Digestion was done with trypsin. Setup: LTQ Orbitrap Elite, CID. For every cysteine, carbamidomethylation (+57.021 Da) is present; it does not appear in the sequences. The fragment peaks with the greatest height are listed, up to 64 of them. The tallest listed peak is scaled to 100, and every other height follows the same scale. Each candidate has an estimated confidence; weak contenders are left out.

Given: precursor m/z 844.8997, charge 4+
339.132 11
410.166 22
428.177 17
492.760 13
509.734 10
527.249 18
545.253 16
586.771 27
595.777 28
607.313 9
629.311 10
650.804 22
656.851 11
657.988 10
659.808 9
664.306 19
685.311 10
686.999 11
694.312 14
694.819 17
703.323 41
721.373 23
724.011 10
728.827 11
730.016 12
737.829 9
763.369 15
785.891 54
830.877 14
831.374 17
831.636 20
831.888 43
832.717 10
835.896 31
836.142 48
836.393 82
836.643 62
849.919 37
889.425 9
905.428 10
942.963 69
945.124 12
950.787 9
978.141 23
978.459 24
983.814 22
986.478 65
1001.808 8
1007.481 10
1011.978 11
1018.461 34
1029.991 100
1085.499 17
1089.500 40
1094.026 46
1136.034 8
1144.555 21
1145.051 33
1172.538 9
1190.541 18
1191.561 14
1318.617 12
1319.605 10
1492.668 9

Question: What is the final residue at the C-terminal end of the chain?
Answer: Arginine, R.

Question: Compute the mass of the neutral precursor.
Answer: Result 3375.570 Da; calc: (m/z − 1.00728) × 4.

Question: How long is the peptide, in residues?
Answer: Residue count: 30.

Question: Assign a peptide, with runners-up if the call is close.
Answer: (pyro)-QGSTAVHPQEATQSSWQEEVTQGPHSFQRR (99%)

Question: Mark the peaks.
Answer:
339.132  b4-H2O
410.166  b5-H2O
428.177  b5
492.760  y8++
509.734  b10++
527.249  b6
545.253  b11++
586.771  b12-H2O++
595.777  b12++
607.313  y10++
650.804  b13-H2O++
656.851  y11++
657.988  y16+++
659.808  b13++
664.306  b7
686.999  y17+++
694.312  b14-H2O++
694.819  b14-NH3++
703.323  b14++
721.373  y12++
737.829  b15-H2O++
763.369  y19+++
785.891  y13++
830.877  b16-H2O++
831.374  b16-NH3++
849.919  y14++
889.425  b9
942.963  y15++
950.787  y24+++
983.814  y25+++
986.478  y16++
1007.481  y26+++
1018.461  b10
1029.991  y17++
1085.499  y18-NH3++
1089.500  b11
1094.026  y18++
1136.034  y19-NH3++
1144.555  y19++
1145.051  y19++ 13C
1172.538  b12-H2O
1190.541  b12
1318.617  b13
1492.668  b15

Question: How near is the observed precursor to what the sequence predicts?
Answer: Expected m/z 844.8977; deviation +2.4 ppm.

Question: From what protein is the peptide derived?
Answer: Ankyrin-1 (Ank1, Q02357), residues 1695 to 1724.

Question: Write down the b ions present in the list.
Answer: b5, b6, b7, b9, b10, b11, b12, b13, b14 and b15.